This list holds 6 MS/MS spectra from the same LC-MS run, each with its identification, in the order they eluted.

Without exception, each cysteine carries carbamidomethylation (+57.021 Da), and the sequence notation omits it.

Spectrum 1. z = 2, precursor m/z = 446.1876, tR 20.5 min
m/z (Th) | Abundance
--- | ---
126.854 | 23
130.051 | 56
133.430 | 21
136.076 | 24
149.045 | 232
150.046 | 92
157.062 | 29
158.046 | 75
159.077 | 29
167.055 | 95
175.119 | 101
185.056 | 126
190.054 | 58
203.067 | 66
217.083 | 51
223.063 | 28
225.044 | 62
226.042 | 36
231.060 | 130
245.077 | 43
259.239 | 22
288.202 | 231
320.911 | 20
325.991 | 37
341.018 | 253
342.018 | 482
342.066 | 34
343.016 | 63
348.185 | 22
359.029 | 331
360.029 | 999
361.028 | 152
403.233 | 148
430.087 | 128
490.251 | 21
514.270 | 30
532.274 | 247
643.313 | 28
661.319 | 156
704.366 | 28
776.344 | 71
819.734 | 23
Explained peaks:
175.119  y1
288.202  y2
532.274  y4
661.319  y5
776.344  y6
231.060  b2
514.270  y4-H2O
643.313  y5-H2O
203.067  a2
Assignment: DDEDELR
Match probability: 0.98
Other possibilities: none close
Intensity explained: 22%
Precursor neutral mass: 890.361 Da

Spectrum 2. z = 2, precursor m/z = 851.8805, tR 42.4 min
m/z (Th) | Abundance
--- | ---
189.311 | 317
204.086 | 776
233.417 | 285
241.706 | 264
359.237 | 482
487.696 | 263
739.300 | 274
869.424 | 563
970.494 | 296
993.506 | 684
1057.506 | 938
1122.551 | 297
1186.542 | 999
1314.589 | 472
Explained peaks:
359.237  y3
869.424  y7
1057.506  y9
1186.542  y10
1314.589  y12
993.506  y9-CH4SO
1122.551  y10-CH4SO
Assignment: VSDSGAESTSM(+15.99)EFLAR
Match probability: 0.90
Other possibilities: none close
Intensity explained: 64%
Source protein: beta-N-acetylhexosaminidase (AO090023000131, Q2UIA6)
Precursor neutral mass: 1701.746 Da

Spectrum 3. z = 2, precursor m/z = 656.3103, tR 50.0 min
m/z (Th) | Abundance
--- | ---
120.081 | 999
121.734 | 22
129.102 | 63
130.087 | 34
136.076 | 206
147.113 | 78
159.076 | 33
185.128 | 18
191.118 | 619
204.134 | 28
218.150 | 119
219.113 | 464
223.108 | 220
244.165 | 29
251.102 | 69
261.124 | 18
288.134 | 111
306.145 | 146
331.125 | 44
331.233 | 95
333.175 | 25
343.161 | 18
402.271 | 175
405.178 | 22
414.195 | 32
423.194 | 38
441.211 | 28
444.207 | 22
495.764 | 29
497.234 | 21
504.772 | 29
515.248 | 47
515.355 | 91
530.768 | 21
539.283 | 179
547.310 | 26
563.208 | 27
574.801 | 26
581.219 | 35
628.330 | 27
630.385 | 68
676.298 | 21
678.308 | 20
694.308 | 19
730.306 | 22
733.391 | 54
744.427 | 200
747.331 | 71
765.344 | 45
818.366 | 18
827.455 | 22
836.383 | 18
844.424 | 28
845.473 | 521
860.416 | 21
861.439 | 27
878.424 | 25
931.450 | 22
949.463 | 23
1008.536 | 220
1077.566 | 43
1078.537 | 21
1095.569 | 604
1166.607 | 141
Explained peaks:
147.113  y1
204.134  y2
333.175  y3
547.310  y5
733.391  y6
861.439  y7
129.102  y1-H2O
130.087  y1-NH3
844.424  y7-NH3
1078.537  y9-NH3
136.076  imm. Y
Assignment: ESAYQWTLEGK
Match probability: 0.90
Other possibilities: none close
Intensity explained: 9%
Source protein: DNA, SC102 (AO090102000546, Q2UA47)
Precursor neutral mass: 1310.606 Da

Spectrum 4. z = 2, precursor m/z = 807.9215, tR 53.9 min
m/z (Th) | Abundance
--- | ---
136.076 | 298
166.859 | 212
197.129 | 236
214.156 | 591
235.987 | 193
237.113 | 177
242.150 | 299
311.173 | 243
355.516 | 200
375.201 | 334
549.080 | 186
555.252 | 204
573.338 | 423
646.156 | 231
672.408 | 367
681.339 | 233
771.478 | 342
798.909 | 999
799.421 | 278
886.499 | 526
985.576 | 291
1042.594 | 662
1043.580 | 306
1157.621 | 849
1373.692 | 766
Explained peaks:
375.201  y3
573.338  y5
672.408  y6
771.478  y7
886.499  y8
985.576  y9
1042.594  y10
1157.621  y11
1373.692  y13
242.150  b2
311.173  b3-H2O
214.156  a2
798.909  parent-H2O++
799.421  parent-NH3++
Assignment: QLSEDGVDVVVVAER
Match probability: 0.99
Other possibilities: none close
Intensity explained: 74%
Source protein: Catalase B (catB, Q877A8)
Precursor neutral mass: 1613.828 Da

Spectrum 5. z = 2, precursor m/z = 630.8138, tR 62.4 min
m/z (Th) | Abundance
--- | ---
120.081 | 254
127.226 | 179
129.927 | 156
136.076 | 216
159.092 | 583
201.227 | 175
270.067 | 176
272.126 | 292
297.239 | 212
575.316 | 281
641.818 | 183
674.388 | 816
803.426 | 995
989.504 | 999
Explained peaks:
575.316  y5
674.388  y6
803.426  y7
989.504  y8
272.126  b3
159.092  imm. W
Assignment: DGVWEVEALSR
Match probability: 0.90
Other possibilities: none close
Intensity explained: 72%
Source protein: Ribose-5-phosphate isomerase (AO090023000209, Q2UI33)
Precursor neutral mass: 1259.613 Da

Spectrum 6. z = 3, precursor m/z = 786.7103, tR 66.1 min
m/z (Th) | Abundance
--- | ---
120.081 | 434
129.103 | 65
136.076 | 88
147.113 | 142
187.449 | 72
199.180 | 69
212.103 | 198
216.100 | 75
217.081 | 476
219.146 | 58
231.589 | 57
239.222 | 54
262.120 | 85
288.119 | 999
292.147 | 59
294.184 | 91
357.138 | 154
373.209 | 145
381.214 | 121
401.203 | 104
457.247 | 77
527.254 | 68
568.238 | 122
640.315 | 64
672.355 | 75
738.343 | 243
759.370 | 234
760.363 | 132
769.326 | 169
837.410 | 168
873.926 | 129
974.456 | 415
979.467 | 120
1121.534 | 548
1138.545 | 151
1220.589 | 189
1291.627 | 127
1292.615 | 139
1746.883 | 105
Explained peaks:
147.113  y1
294.184  y2
381.214  y3
759.370  y6
974.456  y8
1121.534  y9
1220.589  y10
1291.627  y11
873.926  y16++
979.467  y18++
217.081  b2
288.119  b3
401.203  b4
1138.545  b12
129.103  y1-H2O
527.254  y4-NH3
373.209  a4
212.103  int. PN
216.100  int. SQ
357.138  int. PSGD
568.238  int. PNPSGD
120.081  imm. F
136.076  imm. Y
Assignment: SEAIPNPSGDVAVFSQSQYSFK
Match probability: 0.99
Other possibilities: none close
Intensity explained: 76%
Source protein: Dipeptidyl-peptidase 5 (AO090011000795-A, Q9Y8E3)
Precursor neutral mass: 2357.109 Da

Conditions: Organisms in this study: Lathyrus oleraceus and Aspergillus oryzae RIB40. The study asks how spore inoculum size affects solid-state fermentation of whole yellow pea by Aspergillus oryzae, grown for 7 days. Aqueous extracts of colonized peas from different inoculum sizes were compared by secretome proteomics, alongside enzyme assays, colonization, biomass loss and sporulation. Conditions of this sample: material: aqueous extract of colonized pea; time: 7 days; medium: whole yellow pea (solid-state fermentation). The proteins had been digested by trypsin. Mass spectrometer: Orbitrap Exploris 480.